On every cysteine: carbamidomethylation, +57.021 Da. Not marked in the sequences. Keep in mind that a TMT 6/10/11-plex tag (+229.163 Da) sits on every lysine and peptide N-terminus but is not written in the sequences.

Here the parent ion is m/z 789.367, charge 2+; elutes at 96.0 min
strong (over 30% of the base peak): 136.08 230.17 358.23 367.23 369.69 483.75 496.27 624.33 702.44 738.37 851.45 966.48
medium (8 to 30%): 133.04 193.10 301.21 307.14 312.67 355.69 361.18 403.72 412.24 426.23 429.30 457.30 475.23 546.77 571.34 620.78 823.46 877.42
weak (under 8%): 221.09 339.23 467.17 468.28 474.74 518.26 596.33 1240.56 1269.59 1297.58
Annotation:
133.04 imm(C(cam))
136.08 imm(Y)
193.10 GY-CO internal
221.09 GY internal
230.17 cleaved tag
339.23 a1
367.23 b1
468.28 a2
474.74 b6-H2O 2+
475.23 b6-NH3 2+
483.75 b6 2+
496.27 b2
596.33 a3
620.78 b9 2+
624.33 b3
738.37 b4
823.46 a5
851.45 b5
966.48 b6
1240.56 b9
1269.59 a10
1297.58 b10
Leading candidate: HEQNIDCGGGYV (prob. 99%)
Mods: only the fixed ones; Formula: C63[13C]4H101N18[15N]O23S; Calculated mass: 1576.7143 Da; Matched intensity: 63%; Bonds covered: 8 of 11; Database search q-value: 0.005; Measured neutral mass: 1576.719 Da; Residues whose order the peaks leave open: C7-G9, Y11-V12

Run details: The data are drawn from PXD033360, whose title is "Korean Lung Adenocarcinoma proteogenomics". In terms of species, the sample is from Homo sapiens. Sample conditions: material: lung tissue; clinical group: never-smoker lung adenocarcinoma without EGFR or ALK alteration; extract: tryptic peptides, high-pH reversed-phase fraction, global proteome; fraction: 5. Proteolytic enzyme: trypsin. The peptide ions were fragmented by HCD; the mass spectrometer was Q Exactive.